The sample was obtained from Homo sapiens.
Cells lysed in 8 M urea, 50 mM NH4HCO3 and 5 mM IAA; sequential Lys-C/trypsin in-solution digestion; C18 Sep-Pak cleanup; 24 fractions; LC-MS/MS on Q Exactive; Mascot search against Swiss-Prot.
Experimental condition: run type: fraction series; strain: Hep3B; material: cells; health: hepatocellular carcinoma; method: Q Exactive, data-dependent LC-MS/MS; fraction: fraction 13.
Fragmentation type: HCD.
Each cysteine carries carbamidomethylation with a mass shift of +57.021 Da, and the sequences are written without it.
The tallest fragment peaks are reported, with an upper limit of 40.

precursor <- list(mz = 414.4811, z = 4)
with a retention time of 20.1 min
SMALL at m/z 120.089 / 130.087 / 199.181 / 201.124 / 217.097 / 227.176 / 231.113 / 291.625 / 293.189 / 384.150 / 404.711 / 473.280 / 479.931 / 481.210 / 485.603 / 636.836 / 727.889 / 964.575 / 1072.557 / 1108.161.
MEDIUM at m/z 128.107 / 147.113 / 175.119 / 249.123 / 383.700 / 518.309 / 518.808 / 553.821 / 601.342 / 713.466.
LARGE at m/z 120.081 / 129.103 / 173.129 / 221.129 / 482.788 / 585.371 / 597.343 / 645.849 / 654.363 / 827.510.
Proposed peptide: VTFNSAAHNKPSLIR
Est. probability: 99%
Modifications: none; Calculated monoisotopic mass: 1653.8951 Da; Precursor mass error: +0.1 ppm; Intensity explained: 80%; Protein: Cullin-associated NEDD8-dissociated protein 1 (CAND1, Q86VP6); Protein positions: 1028-1042; Taxon: Homo sapiens
Fragment matches:
  120.081 imm F
  173.129 a2
  175.119 y1
  199.181 LI-28 internal
  201.124 b2
  221.129 TF-28 internal
  227.176 LI internal
  231.113 TF-18 internal
  249.123 TF internal
  293.189 y5^2
  482.788 y8^2
  485.603 y13^3
  518.309 y9^2
  518.808 y9^2 13C
  553.821 y10^2
  585.371 y5
  597.343 y11^2
  645.849 y12-17^2
  654.363 y12^2
  713.466 y6
  727.889 y13^2
  827.510 y7
  964.575 y8